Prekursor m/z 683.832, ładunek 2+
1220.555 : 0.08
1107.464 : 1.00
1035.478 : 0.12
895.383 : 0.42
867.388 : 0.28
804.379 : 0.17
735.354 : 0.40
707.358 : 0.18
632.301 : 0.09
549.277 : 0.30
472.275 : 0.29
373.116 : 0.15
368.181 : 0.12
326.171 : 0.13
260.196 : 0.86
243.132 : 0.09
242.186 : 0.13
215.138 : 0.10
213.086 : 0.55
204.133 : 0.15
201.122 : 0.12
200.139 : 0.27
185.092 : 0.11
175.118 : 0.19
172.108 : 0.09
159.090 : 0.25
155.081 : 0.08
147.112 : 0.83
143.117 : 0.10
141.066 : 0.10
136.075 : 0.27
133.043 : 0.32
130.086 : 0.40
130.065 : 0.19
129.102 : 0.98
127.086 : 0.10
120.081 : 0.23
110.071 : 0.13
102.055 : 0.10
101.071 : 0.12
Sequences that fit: {"[Carbamidomethyl]-RATYWC[Carbamidomethyl]PDLK": "45%"}
Measured neutral mass: 1365.649 Da
Assigned peaks:
ion	m/z
y1+	147.11
y2+	260.20
y4+	472.28
y5+	632.30
b4+	549.28
b5+	735.35
b5++	368.18
b6+	895.38
b8+	1107.46
b9+	1220.56
y1-H2O+	129.10
y1-NH3+	130.09
y2-H2O+	242.19
a5+	707.36
a6+	867.39
int. PD-CO	185.09
int. PD	213.09
int. PDL	326.17
int. C[Carbamidomethyl]PD	373.12
imm. C(cam)	133.04
imm. Y	136.08
imm. W	159.09

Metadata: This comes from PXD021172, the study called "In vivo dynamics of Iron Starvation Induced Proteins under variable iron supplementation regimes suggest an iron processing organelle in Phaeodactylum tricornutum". In terms of species, the sample is from Phaeodactylum tricornutum. The sample: material: cells. Protease for the digest: trypsin. MS instrument: Q Exactive Plus.